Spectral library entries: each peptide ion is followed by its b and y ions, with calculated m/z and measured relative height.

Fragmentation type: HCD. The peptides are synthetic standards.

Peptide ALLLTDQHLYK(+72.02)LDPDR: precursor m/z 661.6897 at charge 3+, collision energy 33
175.119 28 y1
185.128 43 b2
290.146 1 y2
298.213 17 b3
387.199 100 y3
411.297 1 b4
502.226 12 y4
614.820 10 y9^2
615.310 15 y5
678.849 4 y10^2
736.362 4 y11^2
786.886 21 y12^2
815.426 19 y6
843.428 18 y13^2
892.489 2 b8
899.970 9 y14^2
956.512 1 y15^2
978.489 35 y7
1091.573 28 y8
1168.636 1 b10
1228.632 12 y9
1356.691 2 y10
1471.718 2 y11
1572.765 1 y12

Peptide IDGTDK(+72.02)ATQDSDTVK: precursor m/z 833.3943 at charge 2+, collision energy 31
147.113 58 y1
229.118 46 b2
246.181 10 y2
286.140 12 b3
347.229 59 y3
387.187 21 b4
462.256 18 y4
502.214 18 b5
549.288 25 y5
582.791 3 y10^2
664.315 42 y6
702.330 9 b6
773.368 11 b7
776.852 4 y14^2
792.373 33 y7
893.421 95 y8
964.458 100 y9
1002.474 1 b9
1117.501 3 b10
1164.574 25 y10
1279.601 33 y11
1380.649 8 y12
1437.670 7 y13
1552.697 1 y14

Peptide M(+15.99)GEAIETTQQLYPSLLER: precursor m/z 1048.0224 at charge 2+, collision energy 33
175.119 21 y1
205.064 29 b2
304.162 6 y2
334.107 36 b3
405.144 43 b4
417.246 9 y3
518.228 9 b5
530.330 3 y4
617.362 5 y5
647.271 6 b6
714.414 100 y6
748.318 1 b7
849.366 1 b8
877.478 46 y7
990.562 27 y8
1105.483 2 b10
1118.620 26 y9
1218.567 2 b11
1246.679 21 y10
1347.727 28 y11
1448.774 34 y12
1577.817 45 y13
1690.901 12 y14
1761.938 7 y15

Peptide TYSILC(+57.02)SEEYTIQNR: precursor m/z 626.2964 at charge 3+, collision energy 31
175.119 95 y1
265.118 55 b2
265.656 1 y4^2
289.162 28 y2
352.150 23 b3
417.220 79 y3
465.234 32 b4
530.305 38 y4
578.318 77 b5
631.352 100 y5
794.416 38 y6
923.458 23 y7
1052.501 16 y8
1139.533 8 y9
1299.563 4 y10
1347.577 1 b11

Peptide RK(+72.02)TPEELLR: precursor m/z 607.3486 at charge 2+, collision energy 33
175.119 100 y1
288.203 5 y2
342.687 4 b5^2
357.224 5 b2
401.287 29 y3
407.209 9 b6^2
458.272 16 b3
463.751 8 b7^2
530.330 21 y4
684.367 28 b5
756.425 30 y6
813.410 66 b6
857.473 22 y7
926.494 42 b7
1039.578 47 b8
1057.589 35 y8

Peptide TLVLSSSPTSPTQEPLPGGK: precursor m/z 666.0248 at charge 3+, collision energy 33
147.113 18 y1
204.134 3 y2
215.139 10 b2
261.156 9 y3
284.676 19 y6^2
314.207 8 b3
358.208 28 y4
471.293 7 y5
512.277 3 y10^2
568.345 100 y6
1211.627 4 y12

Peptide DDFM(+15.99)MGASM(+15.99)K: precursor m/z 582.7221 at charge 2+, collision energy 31
147.113 91 y1
231.061 51 b2
294.148 40 y2
378.130 62 b3
381.180 44 y3
452.217 26 y4
467.695 13 y8^2
509.239 68 y5
525.165 26 b4
525.209 5 y9^2
640.279 100 y6
656.205 3 b5
713.227 1 b6
784.264 2 b7
787.315 37 y7
934.383 25 y8
1049.410 1 y9

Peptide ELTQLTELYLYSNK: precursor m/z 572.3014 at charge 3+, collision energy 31
131.081 25 y2^2
147.113 100 y1
243.134 99 b2
256.129 8 y4^2
261.156 62 y2
312.671 1 y5^2
344.182 61 b3
348.188 76 y3
511.251 72 y4
585.324 31 b5
624.335 95 y5
686.361 24 y11^2
686.372 24 b6
787.398 68 y6
815.415 45 b7
900.483 19 y7
928.499 4 b8
1029.525 7 y8
1130.573 1 y9
1243.657 2 y10

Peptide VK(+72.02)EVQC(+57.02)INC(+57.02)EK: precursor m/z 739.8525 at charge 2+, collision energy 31
147.113 35 y1
276.155 9 y2
300.192 100 b2
412.175 4 y6^2
429.234 77 b3
436.186 4 y3
528.303 16 b4
951.402 3 y7

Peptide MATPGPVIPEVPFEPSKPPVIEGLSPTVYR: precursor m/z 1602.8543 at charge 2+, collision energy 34
175.119 9 y1
304.133 6 b3
338.182 13 y2
635.351 26 y5
722.383 20 y6
892.489 28 y8
1021.531 16 y9
1134.615 16 y10
1427.789 100 y13

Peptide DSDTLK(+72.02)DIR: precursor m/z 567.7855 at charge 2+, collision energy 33
175.119 48 y1
203.066 12 b2
288.203 100 y2
318.093 5 b3
358.719 6 y5^2
403.230 25 y3
419.141 12 b4
603.346 50 y4
716.430 30 y5
817.478 28 y6
932.505 25 y7

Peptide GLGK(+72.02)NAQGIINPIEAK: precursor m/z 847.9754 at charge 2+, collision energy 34
147.113 18 y1
171.113 28 b2
218.150 23 y2
228.134 18 b3
347.193 29 y3
428.250 12 b4
456.251 4 b9^2
542.293 4 b5
557.329 100 y5
613.330 15 b6
671.372 55 y6
784.456 45 y7
897.540 7 y8
911.495 5 b9
954.562 66 y9
1082.620 18 y10
1153.658 22 y11
1267.700 36 y12

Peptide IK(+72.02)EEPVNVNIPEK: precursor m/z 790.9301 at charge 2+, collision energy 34
147.113 43 y1
314.207 85 b2
373.208 100 y3
443.250 44 b3
486.292 13 y4
505.287 4 y9^2
572.293 12 b4
600.335 21 y5
699.404 9 y6
813.446 11 y7
1009.568 91 y9
1138.610 32 y10
1267.653 57 y11
1305.705 6 b11
1467.769 4 y12